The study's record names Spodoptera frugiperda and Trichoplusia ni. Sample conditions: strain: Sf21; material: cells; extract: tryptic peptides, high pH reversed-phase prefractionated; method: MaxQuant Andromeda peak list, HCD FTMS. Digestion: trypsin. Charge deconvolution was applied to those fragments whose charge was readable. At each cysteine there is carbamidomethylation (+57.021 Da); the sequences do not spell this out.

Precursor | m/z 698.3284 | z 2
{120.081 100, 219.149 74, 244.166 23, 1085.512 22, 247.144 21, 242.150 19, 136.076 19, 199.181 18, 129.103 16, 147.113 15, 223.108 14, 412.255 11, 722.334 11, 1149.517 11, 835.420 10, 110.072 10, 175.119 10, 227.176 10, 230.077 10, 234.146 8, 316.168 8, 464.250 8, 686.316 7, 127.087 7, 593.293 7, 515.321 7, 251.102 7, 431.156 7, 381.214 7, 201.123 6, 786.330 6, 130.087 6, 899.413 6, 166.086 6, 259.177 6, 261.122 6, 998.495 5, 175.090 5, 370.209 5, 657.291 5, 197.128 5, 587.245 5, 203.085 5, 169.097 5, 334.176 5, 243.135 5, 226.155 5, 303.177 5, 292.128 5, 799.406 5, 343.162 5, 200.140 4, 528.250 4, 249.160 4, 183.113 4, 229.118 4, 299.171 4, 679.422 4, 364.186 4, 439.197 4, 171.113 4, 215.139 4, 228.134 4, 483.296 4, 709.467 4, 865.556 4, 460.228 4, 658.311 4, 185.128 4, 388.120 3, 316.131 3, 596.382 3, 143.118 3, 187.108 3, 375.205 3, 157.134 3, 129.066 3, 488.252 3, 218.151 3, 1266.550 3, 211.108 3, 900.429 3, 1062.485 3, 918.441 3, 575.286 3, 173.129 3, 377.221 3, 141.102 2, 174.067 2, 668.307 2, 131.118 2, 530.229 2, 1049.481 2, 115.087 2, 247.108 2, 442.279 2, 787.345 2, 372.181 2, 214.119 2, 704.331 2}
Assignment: FVSYLEEM[Oxidation]FSK - near certain
Molecular formula: C65H94N12O20S; Calculated mass: 1394.6428 Da; Precursor error: -0.4 ppm; Bond coverage: 9 of 10; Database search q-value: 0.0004; Measured neutral mass: 1394.642 Da
Fragment annotation: y1 +K 147.113, y2 +S 234.146, y3 +F 381.214, y4 +M[Oxidation] 528.250, y5 +E 657.291, y6 +E 786.330, y7 +L 899.413, y8 +Y 1062.485, y9 +S 1149.517, b2 +FV 247.144, b3 +S 334.176, y1-H2O 129.103, y1-NH3 130.087, y3-NH3 364.186, y4-CH4SO 464.250, y5-CH4SO 593.293, y6-CH4SO 722.334, y7-CH4SO 835.420, y9-CH4SO 1085.512, b3-H2O 316.168, a2 219.149, immonium F 120.081, immonium Y 136.076